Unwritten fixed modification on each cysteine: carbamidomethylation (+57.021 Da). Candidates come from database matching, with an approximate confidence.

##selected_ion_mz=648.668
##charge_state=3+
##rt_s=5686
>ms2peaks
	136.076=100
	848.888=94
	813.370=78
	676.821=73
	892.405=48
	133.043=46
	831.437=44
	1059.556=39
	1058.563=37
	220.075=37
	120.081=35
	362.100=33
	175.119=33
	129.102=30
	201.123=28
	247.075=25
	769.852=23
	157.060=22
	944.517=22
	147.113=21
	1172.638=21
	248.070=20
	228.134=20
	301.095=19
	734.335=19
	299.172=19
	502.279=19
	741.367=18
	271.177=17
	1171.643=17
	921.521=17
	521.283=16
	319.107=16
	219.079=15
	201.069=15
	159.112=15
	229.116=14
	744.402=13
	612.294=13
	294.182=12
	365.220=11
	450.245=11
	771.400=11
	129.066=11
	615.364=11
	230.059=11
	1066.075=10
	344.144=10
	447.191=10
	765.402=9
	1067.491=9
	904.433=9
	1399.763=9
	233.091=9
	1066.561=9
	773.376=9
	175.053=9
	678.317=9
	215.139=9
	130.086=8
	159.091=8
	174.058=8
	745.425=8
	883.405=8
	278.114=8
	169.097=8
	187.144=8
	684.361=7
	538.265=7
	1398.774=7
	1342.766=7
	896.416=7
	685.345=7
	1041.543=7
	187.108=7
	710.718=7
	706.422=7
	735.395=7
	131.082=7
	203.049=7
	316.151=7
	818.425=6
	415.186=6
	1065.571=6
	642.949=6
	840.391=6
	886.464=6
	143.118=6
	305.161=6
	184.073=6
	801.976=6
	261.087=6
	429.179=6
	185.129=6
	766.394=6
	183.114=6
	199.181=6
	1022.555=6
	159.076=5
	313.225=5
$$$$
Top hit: MDDLAGGLINLSELHAFK
Certainty: 0.99
Alternatives: nothing close
Modifications: none
Formula: C86H138N22O27S
Explained intensity: 27%
Backbone bonds with an ion: 14 of 17
Protein match: Globin domain-containing protein (LOC127357144, A0A8P4KH56)
Protein positions: 75-92
Taxon: Dicentrarchus labrax
Neutral mass: 1942.982 Da
Order not shown by the fragments: M1-D2, G6-L8
What each peak is:
y1: 147.113
y2: 294.182
y3: 365.220
y3 2+: 183.114
y4: 502.279
y5: 615.364
y6: 744.402
y7: 831.437
y8: 944.517
y9: 1058.563
y10: 1171.643
y13: 1398.774
y14 2+: 735.395
b2: 247.075
b3: 362.100
y1-H2O: 129.102
y1-NH3: 130.086
y9-NH3: 1041.543
a2: 219.079
internal GGL: 228.134
internal LAGG: 299.172
internal DDL: 344.144
imm. F: 120.081
y10 isotope: 1172.638
Probably co-isolated: CSASADERYYGYAGAFR, 3+, precursor 648.62. Ions: y1 175.119, b2 248.070, b3 319.107, y4 450.245, y5 521.283, y7 741.367, y8 904.433, y9 1067.491

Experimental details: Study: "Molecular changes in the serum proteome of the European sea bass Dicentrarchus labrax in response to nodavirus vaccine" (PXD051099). The sample is from Dicentrarchus labrax. Conditions of this sample: material: blood serum. Protein cleavage by trypsin. Analysis was carried out on Orbitrap Exploris 480.